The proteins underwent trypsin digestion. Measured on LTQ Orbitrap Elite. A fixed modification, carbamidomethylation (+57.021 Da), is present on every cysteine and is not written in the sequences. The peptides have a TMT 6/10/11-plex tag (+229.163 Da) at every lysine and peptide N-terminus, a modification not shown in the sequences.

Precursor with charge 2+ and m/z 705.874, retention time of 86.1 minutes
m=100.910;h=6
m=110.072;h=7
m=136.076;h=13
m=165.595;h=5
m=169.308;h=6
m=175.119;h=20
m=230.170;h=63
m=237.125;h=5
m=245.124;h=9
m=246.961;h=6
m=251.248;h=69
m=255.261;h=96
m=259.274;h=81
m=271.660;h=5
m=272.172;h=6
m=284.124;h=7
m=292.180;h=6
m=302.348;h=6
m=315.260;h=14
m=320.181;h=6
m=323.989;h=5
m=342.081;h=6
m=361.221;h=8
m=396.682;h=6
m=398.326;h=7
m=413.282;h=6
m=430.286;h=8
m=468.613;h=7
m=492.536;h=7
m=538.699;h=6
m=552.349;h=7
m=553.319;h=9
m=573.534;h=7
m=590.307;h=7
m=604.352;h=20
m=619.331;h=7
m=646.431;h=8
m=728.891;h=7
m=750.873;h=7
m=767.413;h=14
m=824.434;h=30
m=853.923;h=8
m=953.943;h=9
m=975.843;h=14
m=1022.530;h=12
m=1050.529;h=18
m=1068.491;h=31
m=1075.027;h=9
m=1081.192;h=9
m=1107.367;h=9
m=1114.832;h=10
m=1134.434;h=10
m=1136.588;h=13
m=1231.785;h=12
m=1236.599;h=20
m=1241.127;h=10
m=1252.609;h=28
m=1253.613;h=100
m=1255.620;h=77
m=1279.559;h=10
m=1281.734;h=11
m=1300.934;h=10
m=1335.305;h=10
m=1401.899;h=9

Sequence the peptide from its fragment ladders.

At charge 2+, a precursor m/z of 705.874 gives a neutral mass of 1409.733 Da.

y fragments, read from the C-terminus, starting with one water and one proton (19.018):
y1 175.119: +156.101 = R
y3 361.221: +186.102 = tentatively S + V, order unknown
y(n) 1068.491: +707.270 = an unassigned stretch
How far from the last y ion to MH+? 342.25 = L/I with the terminal +229.16

b ladder as read from the N-terminus, with a proton (1.007) as the base:
b2 430.286: +429.279 = tentatively L/I + S, or T + V, after taking off the terminal +229.16, order unknown
b4 604.352: +174.066 = a gap consistent with S + S
b5 767.413: +163.061 = Y
b6 824.434: +57.021 = G
b8 1050.529: +226.095 = tentatively E + P, order unknown
From the final b ion to the whole peptide (MH+ minus water): 342.20 = an unassigned stretch

Across the two ladders, b 430.286 to the complement of y 1068.491: 87.03 = S

These steps get as far as LS[gap 174.066]YG[gap 226.095][gap 186.102]R, leaving the gaps open. L = Leu or Ile.

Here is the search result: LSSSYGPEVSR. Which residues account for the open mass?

Gap 174.066 -> SS (174.064)
Gap 226.095 -> PE (226.095)
Gap 186.102 -> VS (186.100)
Its calculated mass is 1409.735 Da, and the precursor gives 1409.733.

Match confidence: almost certain
Marked peaks: 230.170: intact tag, 1068.491: y10, 824.434: b6, 175.119: y1, 604.352: b4, 1050.529: b8, 315.260: a1, 767.413: b5, 136.076: imm. Y, 1022.530: a8, 245.124: y2-NH3, 430.286: b2, 361.221: y3